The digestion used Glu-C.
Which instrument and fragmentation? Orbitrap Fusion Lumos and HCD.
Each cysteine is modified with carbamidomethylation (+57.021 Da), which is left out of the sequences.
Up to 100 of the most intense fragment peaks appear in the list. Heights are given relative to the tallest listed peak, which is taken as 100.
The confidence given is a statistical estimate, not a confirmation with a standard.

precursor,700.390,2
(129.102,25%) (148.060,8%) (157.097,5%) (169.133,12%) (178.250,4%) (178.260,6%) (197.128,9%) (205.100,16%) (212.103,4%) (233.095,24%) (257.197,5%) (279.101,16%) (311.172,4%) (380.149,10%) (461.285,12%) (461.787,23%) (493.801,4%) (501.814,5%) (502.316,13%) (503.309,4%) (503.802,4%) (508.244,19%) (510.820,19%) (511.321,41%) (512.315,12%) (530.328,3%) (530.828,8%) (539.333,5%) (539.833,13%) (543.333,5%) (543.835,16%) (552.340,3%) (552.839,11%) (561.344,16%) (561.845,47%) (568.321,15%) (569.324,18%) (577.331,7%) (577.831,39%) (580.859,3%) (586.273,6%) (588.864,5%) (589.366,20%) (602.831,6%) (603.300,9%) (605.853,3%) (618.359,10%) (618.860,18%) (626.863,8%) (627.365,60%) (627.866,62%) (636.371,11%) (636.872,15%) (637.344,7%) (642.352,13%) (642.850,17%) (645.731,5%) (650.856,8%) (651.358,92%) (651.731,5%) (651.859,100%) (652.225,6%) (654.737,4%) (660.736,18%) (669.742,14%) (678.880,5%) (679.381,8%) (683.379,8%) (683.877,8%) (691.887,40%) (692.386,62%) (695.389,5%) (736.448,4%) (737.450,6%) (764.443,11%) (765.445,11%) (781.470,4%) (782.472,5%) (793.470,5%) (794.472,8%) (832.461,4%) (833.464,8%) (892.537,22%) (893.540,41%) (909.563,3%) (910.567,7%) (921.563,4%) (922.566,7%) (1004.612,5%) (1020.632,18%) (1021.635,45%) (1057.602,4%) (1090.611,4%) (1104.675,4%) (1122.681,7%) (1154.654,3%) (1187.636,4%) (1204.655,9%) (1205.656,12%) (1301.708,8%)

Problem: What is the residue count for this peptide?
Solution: Its length is 12 residues.

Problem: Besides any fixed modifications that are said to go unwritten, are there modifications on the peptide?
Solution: The answer is no.

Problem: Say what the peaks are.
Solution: y1 +E (148.060); y2 +M (279.101); y3 +T (380.149); y4 +K (508.244); y7 +PVK (832.461); y11++ (650.856); b2 +VP (197.128); b3 +N (311.172); b5 +TR (568.321); b7 +PV (764.443); b8 +K (892.537); b9 +K (1020.632); b9++ (510.820); b10++ +T (561.344); b11++ +M (626.863); b9-H2O++ (501.814); b10-H2O++ (552.340); a2 (169.133); a7 (736.448)

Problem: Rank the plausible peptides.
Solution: VPNTRPVKKTME
Certainty: 0.99

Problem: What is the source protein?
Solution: Acyl-CoA dehydrogenase family member 10 (ACAD10, Q6JQN1), residues 253 to 264.